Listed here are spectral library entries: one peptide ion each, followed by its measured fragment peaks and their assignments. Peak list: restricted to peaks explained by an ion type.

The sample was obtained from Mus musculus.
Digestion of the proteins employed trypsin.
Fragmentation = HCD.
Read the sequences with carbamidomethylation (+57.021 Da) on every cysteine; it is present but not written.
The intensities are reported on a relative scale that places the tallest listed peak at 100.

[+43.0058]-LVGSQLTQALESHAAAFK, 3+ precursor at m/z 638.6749
101.071[27] (Imm-Q)
120.081[16] (Imm-F)
129.103[99] (a1)
147.113[13] (y1)
157.098[100] (b1)
216.098[16] (int. SQ)
230.114[10] (int. TQ)
255.109[11] (int. GSQ-H2O)
256.166[24] (b2)
273.120[21] (int. GSQ)
294.182[16] (y2)
313.187[17] (b3)
365.219[11] (y3)
386.204[6] (int. GSQL)
436.256[12] (y4)
507.294[16] (y5)
644.351[12] (y6)
693.877[11] (y13 2+)
731.388[24] (y7)
829.934[11] (y16 2+)
860.427[35] (y8)
973.512[37] (y9)
1044.548[52] (y10)
1155.585[15] (y11-NH3)
1172.608[22] (y11)
1273.650[36] (y12)
1386.741[6] (y13)
Confidence: very likely, 90%

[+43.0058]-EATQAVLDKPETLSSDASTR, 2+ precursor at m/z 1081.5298
173.056[10] (b1)
175.119[6] (y1)
230.114[7] (int. TQ)
244.093[10] (b2)
299.171[6] (int. QAV)
301.150[10] (int. ATQ)
327.129[19] (b3-H2O)
345.140[17] (b3)
372.187[7] (int. ATQA)
400.220[3] (int. TQAV)
434.235[27] (y4)
455.188[15] (b4-H2O)
473.198[21] (b4)
527.209[9] (b5-NH3)
544.236[67] (b5)
643.304[19] (b6)
646.328[9] (y12 2+)
723.328[11] (y7)
760.384[3] (y14 2+)
836.411[6] (y8)
845.432[3] (y16 2+)
937.456[6] (y9)
1073.023[15] (precursor-NH3 2+)
1163.553[100] (y11)
1291.648[38] (y12)
1406.676[30] (y13)
1519.756[29] (y14)
1618.817[11] (y15)
1689.859[10] (y16)
Confidence: very likely, 90%